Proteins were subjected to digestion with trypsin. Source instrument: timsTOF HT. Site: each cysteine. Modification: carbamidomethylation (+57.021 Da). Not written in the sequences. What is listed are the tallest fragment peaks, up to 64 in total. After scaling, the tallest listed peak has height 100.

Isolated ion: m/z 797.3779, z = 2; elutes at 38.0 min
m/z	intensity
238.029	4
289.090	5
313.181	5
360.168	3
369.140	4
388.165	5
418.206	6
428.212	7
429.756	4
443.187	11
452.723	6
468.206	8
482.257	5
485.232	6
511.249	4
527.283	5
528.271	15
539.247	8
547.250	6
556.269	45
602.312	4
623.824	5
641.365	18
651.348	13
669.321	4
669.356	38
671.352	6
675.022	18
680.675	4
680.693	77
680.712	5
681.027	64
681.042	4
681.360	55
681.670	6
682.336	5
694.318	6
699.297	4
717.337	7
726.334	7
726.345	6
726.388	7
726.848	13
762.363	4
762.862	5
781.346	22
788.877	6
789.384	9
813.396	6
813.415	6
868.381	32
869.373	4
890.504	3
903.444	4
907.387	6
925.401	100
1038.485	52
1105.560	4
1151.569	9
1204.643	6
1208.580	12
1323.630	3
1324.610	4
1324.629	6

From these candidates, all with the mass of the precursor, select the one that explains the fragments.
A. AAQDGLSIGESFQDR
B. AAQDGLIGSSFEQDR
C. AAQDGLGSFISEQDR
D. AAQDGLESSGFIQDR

Pick B, AAQDGLIGSSFEQDR.

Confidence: 0.99
What each peak is: {"b4-NH3": 369.14, "y3": 418.21, "b5": 443.19, "b6-NH3": 539.25, "y4": 547.25, "b6": 556.27, "a7": 641.37, "b7-H2O": 651.35, "b7": 669.36, "y5": 694.32, "y13-H2O++": 717.34, "y13++": 726.35, "b8": 726.39, "y6": 781.35, "parent-NH3++": 788.88, "parent-NH3++ isotope": 789.38, "b9": 813.42, "y7": 868.38, "y8-H2O": 907.39, "y8": 925.40, "y9": 1038.49, "y10": 1151.57, "y11": 1208.58, "y12": 1323.63}